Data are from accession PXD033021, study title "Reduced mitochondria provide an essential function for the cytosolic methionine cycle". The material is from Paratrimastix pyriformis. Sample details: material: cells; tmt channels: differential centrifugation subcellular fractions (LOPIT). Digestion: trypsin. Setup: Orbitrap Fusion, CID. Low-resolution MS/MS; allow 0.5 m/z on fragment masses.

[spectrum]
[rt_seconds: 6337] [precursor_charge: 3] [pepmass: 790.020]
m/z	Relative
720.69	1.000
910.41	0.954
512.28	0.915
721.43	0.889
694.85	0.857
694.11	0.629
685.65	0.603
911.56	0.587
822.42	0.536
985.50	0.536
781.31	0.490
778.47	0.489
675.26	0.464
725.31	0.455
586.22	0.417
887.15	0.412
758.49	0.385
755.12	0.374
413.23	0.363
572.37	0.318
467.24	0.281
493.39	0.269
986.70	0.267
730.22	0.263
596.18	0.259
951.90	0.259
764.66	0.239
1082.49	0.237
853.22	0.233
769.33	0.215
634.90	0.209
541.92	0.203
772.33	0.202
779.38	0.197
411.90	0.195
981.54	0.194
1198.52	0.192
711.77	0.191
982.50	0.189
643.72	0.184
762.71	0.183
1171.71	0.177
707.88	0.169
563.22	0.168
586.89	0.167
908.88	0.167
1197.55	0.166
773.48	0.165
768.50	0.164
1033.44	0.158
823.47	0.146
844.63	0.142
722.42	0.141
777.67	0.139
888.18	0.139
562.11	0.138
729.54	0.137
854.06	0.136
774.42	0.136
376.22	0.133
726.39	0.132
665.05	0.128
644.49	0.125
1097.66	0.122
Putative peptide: [TMT6plex]-SMNIM[Oxidation]YWDTAGQEEYER
Match probability: 0.90
Other possibilities: [TMT6plex]-SM[Oxidation]NIMYWDTAGQEEYER (0.05)
Cleavages seen: 12 of 16
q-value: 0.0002
Source protein: Ras-related small GTPase (PAPYR_9381, A0ABQ8UCN6)
Location: 53-69
Observed mass: 2367.038 Da
Marked peaks, assuming the first: 467.24 y(3); 541.92 y(9)^2+; 596.18 y(4); 643.72 b(8)^2+; 675.26 b(4); 694.11 b(9)^2+; 725.31 y(5); 726.39 y(5) isotope; 758.49 b(11)^2+; 822.42 b(5) or b(12)^2+; 887.15 b(13)^2+; 910.41 y(7); 911.56 y(7) isotope; 951.90 b(14)^2+ or y(15)-H2O^2+; 981.54 y(8); 985.50 b(6); 1033.44 b(15)^2+; 1082.49 y(9); 1097.66 b(16)^2+; 1171.71 b(7); 1197.55 y(10)